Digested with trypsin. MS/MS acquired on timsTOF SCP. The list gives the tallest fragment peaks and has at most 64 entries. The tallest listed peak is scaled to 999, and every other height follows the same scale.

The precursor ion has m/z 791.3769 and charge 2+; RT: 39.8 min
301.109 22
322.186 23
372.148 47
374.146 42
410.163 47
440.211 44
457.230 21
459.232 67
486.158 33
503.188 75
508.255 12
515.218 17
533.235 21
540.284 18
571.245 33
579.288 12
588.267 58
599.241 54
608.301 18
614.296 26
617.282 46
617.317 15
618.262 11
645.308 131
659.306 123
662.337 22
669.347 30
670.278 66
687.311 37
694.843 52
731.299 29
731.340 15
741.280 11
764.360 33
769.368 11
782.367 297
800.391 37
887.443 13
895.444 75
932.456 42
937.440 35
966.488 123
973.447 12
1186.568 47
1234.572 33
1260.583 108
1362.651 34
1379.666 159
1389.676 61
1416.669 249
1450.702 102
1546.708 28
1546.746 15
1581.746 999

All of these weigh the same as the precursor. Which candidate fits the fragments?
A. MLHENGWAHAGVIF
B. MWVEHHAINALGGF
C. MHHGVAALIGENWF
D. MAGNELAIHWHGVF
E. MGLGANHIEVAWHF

Option D. Counting the matched b and y ions gives 2 for A, 2 for B, 2 for C, 16 for D and 2 for E.

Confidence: confident
Ions assigned:
int. GNE: 301.109
int. AIH: 322.186
int. AGNE: 372.148
b4: 374.146
y4: 459.232
b5-NH3: 486.158
b5: 503.188
y9²⁺: 540.284
b6-NH3: 599.241
y5: 645.308
b12²⁺: 659.306
b7-NH3: 670.278
b7: 687.311
y6: 782.367
b8: 800.391
y7: 895.444
b9: 937.440
y8: 966.488
b11: 1260.583
y12-NH3: 1362.651
y12: 1379.666
b13: 1416.669
y13: 1450.702
precursor: 1581.746